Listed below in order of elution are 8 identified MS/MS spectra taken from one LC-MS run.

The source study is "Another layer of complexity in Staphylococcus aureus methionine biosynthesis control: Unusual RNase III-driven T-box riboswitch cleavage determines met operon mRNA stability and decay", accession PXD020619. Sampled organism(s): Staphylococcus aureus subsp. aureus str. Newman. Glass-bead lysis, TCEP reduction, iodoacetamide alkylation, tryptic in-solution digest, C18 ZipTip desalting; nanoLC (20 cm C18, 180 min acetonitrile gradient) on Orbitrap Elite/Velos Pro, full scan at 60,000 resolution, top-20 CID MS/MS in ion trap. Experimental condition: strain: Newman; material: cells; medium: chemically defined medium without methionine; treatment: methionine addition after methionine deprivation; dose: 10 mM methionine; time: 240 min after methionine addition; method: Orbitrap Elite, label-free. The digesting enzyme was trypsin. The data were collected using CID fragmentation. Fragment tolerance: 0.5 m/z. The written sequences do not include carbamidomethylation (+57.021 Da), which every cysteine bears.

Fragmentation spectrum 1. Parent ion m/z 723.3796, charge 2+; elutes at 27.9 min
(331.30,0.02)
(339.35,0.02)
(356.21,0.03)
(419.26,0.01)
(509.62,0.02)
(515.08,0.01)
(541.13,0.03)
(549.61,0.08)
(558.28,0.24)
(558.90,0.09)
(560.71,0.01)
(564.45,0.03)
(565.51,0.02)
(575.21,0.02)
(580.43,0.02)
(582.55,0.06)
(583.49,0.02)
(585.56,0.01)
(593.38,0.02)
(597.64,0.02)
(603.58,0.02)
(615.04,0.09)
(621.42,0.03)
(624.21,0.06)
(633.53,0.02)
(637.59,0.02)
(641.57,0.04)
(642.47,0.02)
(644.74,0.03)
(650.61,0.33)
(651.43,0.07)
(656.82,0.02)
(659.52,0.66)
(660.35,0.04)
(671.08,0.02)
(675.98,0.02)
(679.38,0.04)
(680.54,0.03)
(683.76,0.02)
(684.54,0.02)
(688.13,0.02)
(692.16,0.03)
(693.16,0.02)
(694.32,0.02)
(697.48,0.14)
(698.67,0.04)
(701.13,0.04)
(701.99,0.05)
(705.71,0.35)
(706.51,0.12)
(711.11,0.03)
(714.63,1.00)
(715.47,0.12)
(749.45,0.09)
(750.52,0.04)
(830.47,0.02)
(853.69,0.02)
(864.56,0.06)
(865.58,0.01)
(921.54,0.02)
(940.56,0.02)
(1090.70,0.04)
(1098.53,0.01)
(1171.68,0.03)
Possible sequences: {"QARPEDRFDIAK": "99%"}
Mods: none
Precursor mass error: +1.6 ppm
Share of listed intensity explained: 64%
Protein: Uncharacterized protein (NWMN_0910, A0A0H3KC04)
Residues: 4-15
Measured neutral mass: 1444.745 Da
Annotated peaks: 749.45 y6 | 864.56 y7 | 1090.70 y9 | 659.52 y11^2+ | 356.21 b3 | 582.55 b5 | 697.48 b6 | 853.69 b7 | 558.28 b9^2+ | 564.45 b5-H2O | 679.38 b6-H2O | 549.61 b9-H2O^2+ | 615.04 b10^2+ or y10-H2O^2+ | 650.61 b11^2+ or y11-H2O^2+ | 714.63 prec-H2O^2+ | 583.49 b5 isotope | 698.67 b6 isotope | 750.52 y6 isotope | 865.58 y7 isotope

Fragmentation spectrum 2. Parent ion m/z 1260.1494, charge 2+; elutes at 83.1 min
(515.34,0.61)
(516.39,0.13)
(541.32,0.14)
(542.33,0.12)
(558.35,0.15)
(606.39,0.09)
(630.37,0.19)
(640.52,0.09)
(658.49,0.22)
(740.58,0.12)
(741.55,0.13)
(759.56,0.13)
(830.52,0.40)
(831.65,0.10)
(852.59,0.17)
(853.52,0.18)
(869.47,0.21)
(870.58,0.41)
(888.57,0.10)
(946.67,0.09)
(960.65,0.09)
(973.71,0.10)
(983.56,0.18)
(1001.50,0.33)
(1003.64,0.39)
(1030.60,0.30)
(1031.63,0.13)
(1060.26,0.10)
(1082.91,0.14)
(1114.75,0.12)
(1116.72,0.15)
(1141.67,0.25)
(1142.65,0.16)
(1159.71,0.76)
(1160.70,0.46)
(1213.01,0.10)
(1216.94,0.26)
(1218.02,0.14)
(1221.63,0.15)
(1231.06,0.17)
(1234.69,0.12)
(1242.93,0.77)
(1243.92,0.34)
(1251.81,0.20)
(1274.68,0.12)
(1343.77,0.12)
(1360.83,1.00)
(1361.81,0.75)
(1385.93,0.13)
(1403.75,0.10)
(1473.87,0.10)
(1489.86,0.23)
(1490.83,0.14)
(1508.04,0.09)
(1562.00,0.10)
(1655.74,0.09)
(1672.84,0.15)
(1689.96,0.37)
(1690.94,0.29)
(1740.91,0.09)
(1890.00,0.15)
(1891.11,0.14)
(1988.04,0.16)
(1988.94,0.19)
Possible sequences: {"LQNHLIQLREDEAEAEDNLLR": "99%"}
Mods: none
Precursor mass error: +2.6 ppm
Share of listed intensity explained: 57%
Protein: Septation ring formation regulator EzrA (ezrA, A6QHQ1)
Residues: 402-422
Measured neutral mass: 2518.284 Da
Annotated peaks: 515.34 y4 | 630.37 y5 | 759.56 y6 | 830.52 y7 | 1030.60 y9 | 1159.71 y10 | 1274.68 y11 | 1403.75 y12 | 1672.84 y14 | 1082.91 y18^2+ | 606.39 b5 | 960.65 b8 | 1116.72 b9 | 1360.83 b11 | 1489.86 b12 | 1689.96 b14 | 1890.00 b16 | 1060.26 b18^2+ | 741.55 y6-H2O | 1141.67 y10-H2O | 1343.77 b11-NH3 | 1988.04 b17-NH3 | 516.39 y4 isotope | 831.65 y7 isotope | 1031.63 y9 isotope | 1160.70 y10 isotope | 1361.81 b11 isotope | 1490.83 b12 isotope | 1690.94 b14 isotope | 1891.11 b16 isotope | 1988.94 b17-NH3 isotope

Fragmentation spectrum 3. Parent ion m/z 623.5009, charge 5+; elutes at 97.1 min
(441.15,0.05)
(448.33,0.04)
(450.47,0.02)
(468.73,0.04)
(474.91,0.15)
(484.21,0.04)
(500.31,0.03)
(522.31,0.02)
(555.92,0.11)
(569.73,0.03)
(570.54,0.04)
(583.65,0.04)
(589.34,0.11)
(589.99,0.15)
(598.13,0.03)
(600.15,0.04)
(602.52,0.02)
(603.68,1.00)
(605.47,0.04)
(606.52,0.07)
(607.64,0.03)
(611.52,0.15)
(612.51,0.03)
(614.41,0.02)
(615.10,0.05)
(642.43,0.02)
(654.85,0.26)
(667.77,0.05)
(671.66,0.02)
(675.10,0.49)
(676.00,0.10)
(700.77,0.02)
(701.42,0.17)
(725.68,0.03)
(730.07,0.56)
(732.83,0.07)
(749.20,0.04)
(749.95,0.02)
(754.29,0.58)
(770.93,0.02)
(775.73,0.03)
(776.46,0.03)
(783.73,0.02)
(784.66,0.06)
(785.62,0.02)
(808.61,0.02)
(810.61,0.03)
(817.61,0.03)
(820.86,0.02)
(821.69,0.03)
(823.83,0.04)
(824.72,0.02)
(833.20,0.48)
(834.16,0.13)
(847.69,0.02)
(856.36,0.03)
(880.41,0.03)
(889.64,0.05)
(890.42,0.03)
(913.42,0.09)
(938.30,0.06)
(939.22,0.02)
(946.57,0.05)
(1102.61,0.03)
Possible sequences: {"TPDGEFRDIAHPINSDMRQEIQDAVMK": "98%"}
Mods: none
Precursor mass error: -0.8 ppm
Share of listed intensity explained: 25%
Protein: Putative septation protein SpoVG (spoVG, A6QEF1)
Residues: 52-78
Measured neutral mass: 3112.468 Da
Annotated peaks: 448.33 y4 | 675.10 y11^2+ | 833.20 y14^2+ | 555.92 y14^3+ | 500.31 b5 | 1102.61 b10 | 589.34 b16^3+ | 913.42 b24^3+ | 611.52 b11-H2O^2+

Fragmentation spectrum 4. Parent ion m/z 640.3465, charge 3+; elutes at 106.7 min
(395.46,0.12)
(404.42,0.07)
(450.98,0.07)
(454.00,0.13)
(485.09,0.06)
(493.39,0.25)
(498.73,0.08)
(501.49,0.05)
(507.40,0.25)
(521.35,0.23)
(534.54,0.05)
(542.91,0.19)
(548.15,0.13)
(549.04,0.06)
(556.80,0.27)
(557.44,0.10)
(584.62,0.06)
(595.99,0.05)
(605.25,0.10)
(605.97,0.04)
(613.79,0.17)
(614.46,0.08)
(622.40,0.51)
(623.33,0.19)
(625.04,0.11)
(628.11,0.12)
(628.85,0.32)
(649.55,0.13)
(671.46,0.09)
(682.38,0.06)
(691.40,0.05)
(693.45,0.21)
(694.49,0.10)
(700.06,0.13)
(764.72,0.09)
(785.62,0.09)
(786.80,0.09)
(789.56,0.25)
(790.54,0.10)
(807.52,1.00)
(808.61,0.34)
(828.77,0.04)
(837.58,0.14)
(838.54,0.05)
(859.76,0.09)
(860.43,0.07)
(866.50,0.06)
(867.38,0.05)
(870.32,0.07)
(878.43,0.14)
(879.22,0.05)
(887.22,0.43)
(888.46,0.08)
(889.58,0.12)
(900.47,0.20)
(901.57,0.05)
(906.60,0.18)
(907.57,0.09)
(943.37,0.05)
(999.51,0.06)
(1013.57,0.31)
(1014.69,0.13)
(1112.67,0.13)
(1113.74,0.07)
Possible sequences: {"SKINDINDLVNATFQVK": "99%"}
Mods: none
Precursor mass error: +0.9 ppm
Share of listed intensity explained: 62%
Protein: HTH-type transcriptional regulator SarR (sarR, Q7A2M3)
Residues: 2-18
Measured neutral mass: 1918.018 Da
Annotated peaks: 521.35 y4 | 622.40 y5 | 693.45 y6 | 807.52 y7 | 404.42 y7^2+ | 906.60 y8 | 454.00 y8^2+ | 625.04 y11^2+ | 671.46 b6 | 900.47 b8 | 450.98 b8^2+ | 1013.57 b9 | 507.40 b9^2+ | 1112.67 b10 | 556.80 b10^2+ | 613.79 b11^2+ | 649.55 b12^2+ | 700.06 b13^2+ | 837.58 b15^2+ | 887.22 b16^2+ | 623.33 y5 isotope | 694.49 y6 isotope | 808.61 y7 isotope | 901.57 b8 isotope | 907.57 y8 isotope | 1014.69 b9 isotope | 1113.74 b10 isotope

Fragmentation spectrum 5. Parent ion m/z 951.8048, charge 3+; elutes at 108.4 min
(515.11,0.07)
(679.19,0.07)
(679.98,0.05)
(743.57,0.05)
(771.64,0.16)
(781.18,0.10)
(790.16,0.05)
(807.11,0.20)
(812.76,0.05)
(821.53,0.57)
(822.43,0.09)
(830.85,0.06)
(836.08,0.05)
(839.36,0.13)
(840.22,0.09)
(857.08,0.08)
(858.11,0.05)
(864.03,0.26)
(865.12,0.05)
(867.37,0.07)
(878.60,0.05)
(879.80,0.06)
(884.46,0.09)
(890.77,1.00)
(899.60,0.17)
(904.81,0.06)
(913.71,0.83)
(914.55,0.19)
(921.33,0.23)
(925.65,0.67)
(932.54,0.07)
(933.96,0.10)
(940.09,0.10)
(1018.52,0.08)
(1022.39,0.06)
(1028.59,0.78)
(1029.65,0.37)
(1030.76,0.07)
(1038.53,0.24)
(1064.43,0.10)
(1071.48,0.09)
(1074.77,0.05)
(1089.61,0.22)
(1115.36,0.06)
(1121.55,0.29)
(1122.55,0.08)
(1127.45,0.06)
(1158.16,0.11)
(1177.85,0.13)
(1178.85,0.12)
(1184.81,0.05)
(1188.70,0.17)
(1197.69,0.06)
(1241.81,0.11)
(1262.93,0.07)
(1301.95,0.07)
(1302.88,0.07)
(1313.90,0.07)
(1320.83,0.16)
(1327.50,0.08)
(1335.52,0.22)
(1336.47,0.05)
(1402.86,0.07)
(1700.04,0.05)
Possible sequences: {"IAPSSSYSMHDVHEAGGVPAIINELMK": "90%"}
Mods: none
Precursor mass error: +3.1 ppm
Share of listed intensity explained: 42%
Protein: Dihydroxy-acid dehydratase (ilvD, A6QIQ0)
Residues: 306-332
Measured neutral mass: 2852.393 Da
Annotated peaks: 1028.59 y9 | 1184.81 y11 | 1241.81 y12 | 790.16 y15^2+ | 839.36 y16^2+ | 1074.77 y20^2+ | 1335.52 y25^2+ | 890.77 y25^3+ | 771.64 b14^2+ | 807.11 b15^2+ | 864.03 b17^2+ | 913.71 b18^2+ | 781.18 y15-H2O^2+ | 1029.65 y9 isotope

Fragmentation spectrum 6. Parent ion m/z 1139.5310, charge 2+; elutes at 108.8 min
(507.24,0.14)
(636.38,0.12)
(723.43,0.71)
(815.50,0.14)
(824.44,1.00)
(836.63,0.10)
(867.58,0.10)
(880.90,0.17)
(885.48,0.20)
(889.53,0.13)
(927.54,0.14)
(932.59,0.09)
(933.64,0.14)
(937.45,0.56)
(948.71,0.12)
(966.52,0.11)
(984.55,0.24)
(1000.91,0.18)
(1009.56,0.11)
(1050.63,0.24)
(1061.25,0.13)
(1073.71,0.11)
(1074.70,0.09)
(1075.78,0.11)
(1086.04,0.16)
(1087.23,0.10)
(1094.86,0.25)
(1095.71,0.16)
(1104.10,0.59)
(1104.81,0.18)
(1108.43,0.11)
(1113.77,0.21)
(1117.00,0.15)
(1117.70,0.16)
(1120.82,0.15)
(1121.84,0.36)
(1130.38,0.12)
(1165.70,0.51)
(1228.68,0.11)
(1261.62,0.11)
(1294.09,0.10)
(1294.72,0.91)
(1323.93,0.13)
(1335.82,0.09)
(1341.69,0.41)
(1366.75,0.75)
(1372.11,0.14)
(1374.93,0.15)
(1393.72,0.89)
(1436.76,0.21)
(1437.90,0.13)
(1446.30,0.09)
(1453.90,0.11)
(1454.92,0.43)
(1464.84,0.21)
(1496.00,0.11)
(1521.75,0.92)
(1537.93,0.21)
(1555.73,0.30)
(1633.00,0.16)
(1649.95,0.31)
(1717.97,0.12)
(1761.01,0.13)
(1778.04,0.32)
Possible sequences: {"DGQSIQQGAVEDILTSENMSR": "99%"}
Mods: none
Precursor mass error: -3.0 ppm
Share of listed intensity explained: 59%
Protein: ABC transporter, ATP-binding protein (NWMN_2055, A0A0H3K9T0)
Residues: 219-239
Measured neutral mass: 2277.047 Da
Annotated peaks: 507.24 y4 | 636.38 y5 | 723.43 y6 | 824.44 y7 | 937.45 y8 | 1050.63 y9 | 1165.70 y10 | 1294.72 y11 | 1393.72 y12 | 1464.84 y13 | 1521.75 y14 | 1649.95 y15 | 1778.04 y16 | 889.53 y16^2+ | 885.48 b9 | 984.55 b10 | 1228.68 b12 | 1341.69 b13 | 1454.92 b14 | 1555.73 b15 | 867.58 b9-H2O | 966.52 b10-H2O | 1436.76 b14-H2O | 1537.93 b15-H2O | 1437.90 b14-H2O isotope

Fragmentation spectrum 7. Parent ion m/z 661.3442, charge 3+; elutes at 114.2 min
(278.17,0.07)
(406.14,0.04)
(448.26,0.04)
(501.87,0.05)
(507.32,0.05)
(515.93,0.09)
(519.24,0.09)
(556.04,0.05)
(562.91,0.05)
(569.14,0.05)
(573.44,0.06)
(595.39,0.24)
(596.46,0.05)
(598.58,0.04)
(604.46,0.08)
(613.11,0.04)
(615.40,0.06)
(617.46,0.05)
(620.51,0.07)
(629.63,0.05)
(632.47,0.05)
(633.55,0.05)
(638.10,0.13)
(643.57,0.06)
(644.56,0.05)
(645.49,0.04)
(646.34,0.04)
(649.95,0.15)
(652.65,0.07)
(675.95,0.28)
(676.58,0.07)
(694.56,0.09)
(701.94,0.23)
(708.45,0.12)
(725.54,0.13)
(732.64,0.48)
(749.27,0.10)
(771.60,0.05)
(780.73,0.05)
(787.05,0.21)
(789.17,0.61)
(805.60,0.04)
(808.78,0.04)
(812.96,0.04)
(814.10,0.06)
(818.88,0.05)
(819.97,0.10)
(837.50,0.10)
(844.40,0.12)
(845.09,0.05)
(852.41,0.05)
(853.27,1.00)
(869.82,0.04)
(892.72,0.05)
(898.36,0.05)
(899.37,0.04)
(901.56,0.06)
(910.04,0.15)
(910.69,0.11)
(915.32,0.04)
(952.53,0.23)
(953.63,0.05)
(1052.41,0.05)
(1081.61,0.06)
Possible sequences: {"YNQLLRIEDELFETAK": "99%"}
Mods: none
Precursor mass error: -2.5 ppm
Share of listed intensity explained: 57%
Protein: Enolase (eno, A6QF85)
Residues: 407-422
Measured neutral mass: 1981.011 Da
Annotated peaks: 448.26 y4 | 595.39 y5 | 708.45 y6 | 837.50 y7 | 952.53 y8 | 1081.61 y9 | 675.95 y11^2+ | 732.64 y12^2+ | 789.17 y13^2+ | 853.27 y14^2+ | 278.17 b2 | 406.14 b3 | 519.24 b4 | 632.47 b5 | 901.56 b7 | 515.93 b8^2+ | 573.44 b9^2+ | 638.10 b10^2+ | 694.56 b11^2+ | 615.40 b5-NH3 | 596.46 y5 isotope | 953.63 y8 isotope

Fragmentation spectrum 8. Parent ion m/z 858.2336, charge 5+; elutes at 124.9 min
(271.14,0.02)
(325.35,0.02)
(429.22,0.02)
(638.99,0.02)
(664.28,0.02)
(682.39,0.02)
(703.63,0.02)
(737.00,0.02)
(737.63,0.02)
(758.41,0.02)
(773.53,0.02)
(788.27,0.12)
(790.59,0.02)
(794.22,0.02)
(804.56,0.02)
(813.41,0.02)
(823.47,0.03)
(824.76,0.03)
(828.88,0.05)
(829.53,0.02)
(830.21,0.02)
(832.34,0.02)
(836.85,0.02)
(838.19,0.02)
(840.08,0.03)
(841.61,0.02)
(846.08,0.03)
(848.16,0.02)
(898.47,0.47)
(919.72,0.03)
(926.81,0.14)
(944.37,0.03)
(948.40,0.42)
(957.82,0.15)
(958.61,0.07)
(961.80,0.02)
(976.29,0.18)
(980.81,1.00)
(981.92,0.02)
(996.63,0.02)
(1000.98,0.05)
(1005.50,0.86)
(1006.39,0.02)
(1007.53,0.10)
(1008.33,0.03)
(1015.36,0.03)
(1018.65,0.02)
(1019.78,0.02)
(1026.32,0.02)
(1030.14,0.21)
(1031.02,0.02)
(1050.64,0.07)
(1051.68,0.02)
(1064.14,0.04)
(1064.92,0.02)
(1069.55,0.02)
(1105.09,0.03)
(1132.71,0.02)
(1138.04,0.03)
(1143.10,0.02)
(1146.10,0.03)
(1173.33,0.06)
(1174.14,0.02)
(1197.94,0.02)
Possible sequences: {"GNVVESIYNYPTHQTFFSSSDKLSIGDVPFIVEESKPR": "90%"}
Mods: none
Precursor mass error: +3.4 ppm
Share of listed intensity explained: 4%
Protein: Pyridine nucleotide-disulphide oxidoreductase (NWMN_1388, A0A0H3K8L5)
Residues: 35-72
Measured neutral mass: 4286.132 Da
Annotated peaks: 957.82 y8 | 1015.36 y18^2+ | 1146.10 y21^2+